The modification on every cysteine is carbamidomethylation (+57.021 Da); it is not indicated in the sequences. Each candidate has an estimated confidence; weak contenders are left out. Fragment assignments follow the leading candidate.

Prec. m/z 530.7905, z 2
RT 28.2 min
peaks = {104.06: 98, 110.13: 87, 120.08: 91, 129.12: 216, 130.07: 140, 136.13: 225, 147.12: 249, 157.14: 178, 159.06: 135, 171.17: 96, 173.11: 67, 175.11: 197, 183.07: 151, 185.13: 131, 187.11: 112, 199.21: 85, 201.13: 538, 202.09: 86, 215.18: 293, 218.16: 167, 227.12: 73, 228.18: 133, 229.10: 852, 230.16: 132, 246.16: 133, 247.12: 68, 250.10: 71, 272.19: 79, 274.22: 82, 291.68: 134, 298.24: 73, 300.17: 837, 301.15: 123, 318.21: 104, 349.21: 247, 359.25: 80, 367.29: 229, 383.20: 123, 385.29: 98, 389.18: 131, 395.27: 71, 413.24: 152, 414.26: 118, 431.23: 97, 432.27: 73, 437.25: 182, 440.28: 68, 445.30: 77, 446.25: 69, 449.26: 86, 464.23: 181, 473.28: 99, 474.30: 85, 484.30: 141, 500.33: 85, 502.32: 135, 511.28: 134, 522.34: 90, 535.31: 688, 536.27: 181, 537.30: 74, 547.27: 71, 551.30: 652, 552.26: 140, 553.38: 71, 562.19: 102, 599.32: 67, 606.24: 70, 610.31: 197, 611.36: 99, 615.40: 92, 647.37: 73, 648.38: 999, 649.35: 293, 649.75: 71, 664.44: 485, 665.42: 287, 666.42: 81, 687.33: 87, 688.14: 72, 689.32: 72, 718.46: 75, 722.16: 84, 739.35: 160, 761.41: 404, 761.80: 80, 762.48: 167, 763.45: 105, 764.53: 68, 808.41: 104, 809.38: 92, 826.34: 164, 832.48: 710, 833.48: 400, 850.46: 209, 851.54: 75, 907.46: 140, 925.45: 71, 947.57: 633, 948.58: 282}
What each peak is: y1 +K at 147.12; y2 +A at 218.16; y3 +M at 349.21; y4 +D at 464.23; y5 +A at 535.31; y6 +I at 648.38; y7 +L at 761.41; y8 +A at 832.48; y9 +D at 947.57; b2 +ID at 229.10; b3 +A at 300.17; b4 +L at 413.24; y1-H2O at 129.12; b4-H2O at 395.27; a2 at 201.13; a3 at 272.19; a4 at 385.29; Imm-M at 104.06; y5 13C at 536.27; y6 13C at 649.35; y8 13C at 833.48; y9 13C at 948.58
Peptide call: IDALIADMAK, probability 0.99
Molecular formula: C46H81N11O15S
Calculated mass: 1059.5634 Da
Precursor mass error: +2.8 ppm
Bonds covered: 9 of 9
From protein: PilT protein domain protein (Nmar_1054, A9A4H2)
Location: 92-101
Taxon: Nitrosopumilus maritimus
Order not shown by the fragments: none

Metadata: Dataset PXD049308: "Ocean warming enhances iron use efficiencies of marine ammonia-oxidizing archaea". The sample comes from Nitrosopumilus maritimus SCM1. Recorded for this sample: strain: SCM1; material: whole cells; medium: trace metal clean medium with 1 mM ammonia. The peptides result from digestion with trypsin. The spectra were recorded on Orbitrap Fusion. Fragment masses are of low resolution, good to about 0.5 m/z.